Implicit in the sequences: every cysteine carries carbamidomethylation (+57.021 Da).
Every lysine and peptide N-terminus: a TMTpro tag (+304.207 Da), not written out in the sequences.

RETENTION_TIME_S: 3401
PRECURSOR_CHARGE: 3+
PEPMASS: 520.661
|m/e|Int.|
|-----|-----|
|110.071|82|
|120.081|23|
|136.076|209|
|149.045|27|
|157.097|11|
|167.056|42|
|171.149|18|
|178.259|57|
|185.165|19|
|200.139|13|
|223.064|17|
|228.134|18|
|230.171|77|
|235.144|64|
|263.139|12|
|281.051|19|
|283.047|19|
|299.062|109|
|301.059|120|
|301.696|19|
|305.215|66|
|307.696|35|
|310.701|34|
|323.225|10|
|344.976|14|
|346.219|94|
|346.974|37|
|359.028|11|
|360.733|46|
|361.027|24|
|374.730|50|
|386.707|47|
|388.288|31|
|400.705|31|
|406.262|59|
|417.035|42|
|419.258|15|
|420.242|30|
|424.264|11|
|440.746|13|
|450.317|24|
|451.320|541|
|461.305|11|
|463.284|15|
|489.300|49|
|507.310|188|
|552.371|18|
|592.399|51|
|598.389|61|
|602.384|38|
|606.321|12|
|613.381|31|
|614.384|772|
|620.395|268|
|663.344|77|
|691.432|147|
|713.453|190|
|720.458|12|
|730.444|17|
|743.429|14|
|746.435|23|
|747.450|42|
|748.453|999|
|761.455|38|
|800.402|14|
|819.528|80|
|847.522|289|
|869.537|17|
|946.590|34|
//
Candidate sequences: {"TITLNVYK": "70%", "TTILNVYK": "25%"}
Two adjacent residues could be the other way round.
Measured neutral mass: 1558.961 Da
Marked peaks for the first candidate: {"Imm-Y": 136.076, "internal LN-28": 200.139, "internal LN": 228.134, "internal VY-28": 235.144, "internal VY": 263.139, "whole tag": 305.215, "y2^2": 307.696, "b1": 406.262, "y1": 451.320, "a3": 592.399, "b3-18": 602.384, "y2": 614.384, "b3": 620.395, "y3": 713.453, "a5": 819.528, "b5": 847.522, "b6": 946.590}

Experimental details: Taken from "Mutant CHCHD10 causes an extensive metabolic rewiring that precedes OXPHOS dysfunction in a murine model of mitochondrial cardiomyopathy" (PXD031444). The sample analysed here came from Mus musculus. Enzyme used for proteolysis: trypsin. Fragmentation: HCD; instrument: Orbitrap Fusion Lumos.